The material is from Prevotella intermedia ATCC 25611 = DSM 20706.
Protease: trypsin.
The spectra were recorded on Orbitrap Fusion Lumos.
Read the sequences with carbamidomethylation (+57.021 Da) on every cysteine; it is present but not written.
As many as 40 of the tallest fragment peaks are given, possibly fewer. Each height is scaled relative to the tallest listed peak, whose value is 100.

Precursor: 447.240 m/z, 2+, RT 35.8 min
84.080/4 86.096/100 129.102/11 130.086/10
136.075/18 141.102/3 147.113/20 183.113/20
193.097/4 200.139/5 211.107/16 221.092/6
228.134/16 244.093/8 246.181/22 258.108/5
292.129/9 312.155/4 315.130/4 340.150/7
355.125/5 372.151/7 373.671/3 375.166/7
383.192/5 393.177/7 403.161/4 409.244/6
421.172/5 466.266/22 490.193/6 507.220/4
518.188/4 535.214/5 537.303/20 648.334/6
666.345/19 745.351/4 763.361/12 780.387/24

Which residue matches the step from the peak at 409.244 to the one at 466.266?
The residue mass of glycine (G) is 57.021, which matches the gap of 57.022.

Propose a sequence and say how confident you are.
LNEAGYVK, very high, 99%

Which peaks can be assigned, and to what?
y1 147.11, y2 246.18, y3 409.24, y4 466.27, y5 537.30, y6 666.35, y7 780.39, b2 228.13, y1-H2O 129.10, y1-NH3 130.09, y6-H2O 648.33, y7-NH3 763.36, b2-NH3 211.11, b3-NH3 340.15, a2 200.14, internal GY-CO 193.10, internal GY 221.09, internal NE 244.09, internal EAG 258.11, internal AGY 292.13, internal NEA 315.13, internal NEAG 372.15, internal EAGY 421.17, immonium K-NH3 84.08, immonium L/I 86.10, immonium Y 136.08

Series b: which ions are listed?
b2.

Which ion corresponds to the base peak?
Identity of m/z 86.096: immonium L/I - the immonium ion of leucine or isoleucine.

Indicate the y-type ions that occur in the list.
y1, y2, y3, y4, y5, y6 and y7.